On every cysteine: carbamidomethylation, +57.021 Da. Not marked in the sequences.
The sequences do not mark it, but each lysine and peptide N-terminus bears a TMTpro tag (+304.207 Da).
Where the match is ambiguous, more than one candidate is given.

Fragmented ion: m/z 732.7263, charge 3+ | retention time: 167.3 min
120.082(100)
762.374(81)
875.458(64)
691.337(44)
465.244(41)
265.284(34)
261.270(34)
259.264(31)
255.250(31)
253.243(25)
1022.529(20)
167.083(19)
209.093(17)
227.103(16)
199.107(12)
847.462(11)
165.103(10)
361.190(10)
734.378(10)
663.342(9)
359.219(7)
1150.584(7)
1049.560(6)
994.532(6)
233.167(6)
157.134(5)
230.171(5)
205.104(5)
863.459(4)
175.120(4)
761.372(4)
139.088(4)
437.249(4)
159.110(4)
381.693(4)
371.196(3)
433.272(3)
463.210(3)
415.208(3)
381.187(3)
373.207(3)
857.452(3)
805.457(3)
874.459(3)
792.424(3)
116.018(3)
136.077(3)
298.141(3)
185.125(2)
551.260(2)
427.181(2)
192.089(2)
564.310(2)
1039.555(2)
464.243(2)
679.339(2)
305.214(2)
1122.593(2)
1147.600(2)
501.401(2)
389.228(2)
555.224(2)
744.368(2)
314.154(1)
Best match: QMQLENVSVALEFLDR (confidence 0.99)
PTMs: only the fixed ones
Chemical formula: C90[13C]7H159N23[15N]2O30S
Cleavages seen: 8 of 15
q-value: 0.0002
Precursor neutral mass: 2195.157 Da
Order not fixed by the main ion series: Q3-L4, E5-V7, S8-V9, E12-D15
Annotated peaks: 120.082 imm F; 175.120 y1; 305.214 cleaved tag; 433.272 b1; 564.310 b2; 679.339 y5; 792.424 y6; 805.457 b4; 863.459 y7; 1049.560 y9; 1147.600 b7

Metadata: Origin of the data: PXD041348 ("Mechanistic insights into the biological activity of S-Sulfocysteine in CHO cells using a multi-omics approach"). Taxonomy: Cricetulus griseus. Sample details: run type: fraction series; strain: CHO-K1 GS; material: cells; extract: tryptic peptides, high pH reversed-phase fraction; fraction: fraction 3. Enzyme used for proteolysis: trypsin. The peptides were measured on timsTOF Pro.